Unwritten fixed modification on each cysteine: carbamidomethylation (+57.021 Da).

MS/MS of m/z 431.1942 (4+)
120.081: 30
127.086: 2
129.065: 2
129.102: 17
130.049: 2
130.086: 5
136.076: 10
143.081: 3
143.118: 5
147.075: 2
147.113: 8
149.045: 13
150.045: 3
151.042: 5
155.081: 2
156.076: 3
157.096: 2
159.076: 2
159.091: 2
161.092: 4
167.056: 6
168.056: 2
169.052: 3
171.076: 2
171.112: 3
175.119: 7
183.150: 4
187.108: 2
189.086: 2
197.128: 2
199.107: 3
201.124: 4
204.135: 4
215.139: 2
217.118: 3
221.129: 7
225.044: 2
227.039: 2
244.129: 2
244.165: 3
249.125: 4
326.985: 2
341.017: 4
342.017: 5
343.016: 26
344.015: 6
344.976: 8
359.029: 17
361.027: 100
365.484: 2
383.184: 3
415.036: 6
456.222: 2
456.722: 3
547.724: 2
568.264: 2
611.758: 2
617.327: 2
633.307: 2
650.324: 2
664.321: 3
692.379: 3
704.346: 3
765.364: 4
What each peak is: 147.11 = y1 +K; 204.14 = y2 +G; 456.22 = y4 +HD; 664.32 = y6 +AH; 765.36 = y7 +T; 383.18 = y7(2+); 456.72 = y8(2+) +F; 189.09 = b2 +ST; 129.10 = y1-18; 130.09 = y1-17; 187.11 = y2-17; 171.08 = b2-18; 161.09 = a2; 120.08 = F immonium
Suggested sequence: STSNGDFTFTAHHDGK (0.90)
Modifications: none
Chemical formula: C73H104N22O27
Calculated monoisotopic mass: 1720.7441 Da
Mass error: +2.1 ppm
Intensity explained: 22%
Bonds covered: 7 of 15
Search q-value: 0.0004
Neutral mass: 1720.748 Da
Residues whose order the peaks leave open: S1-T2, S3-T8, A11-H12, H13-D14

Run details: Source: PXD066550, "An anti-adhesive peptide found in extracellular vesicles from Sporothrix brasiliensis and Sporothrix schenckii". Sample: Sporothrix sp. Digest: trypsin. The instrument was Orbitrap Exploris 480, and the fragmentation method was HCD.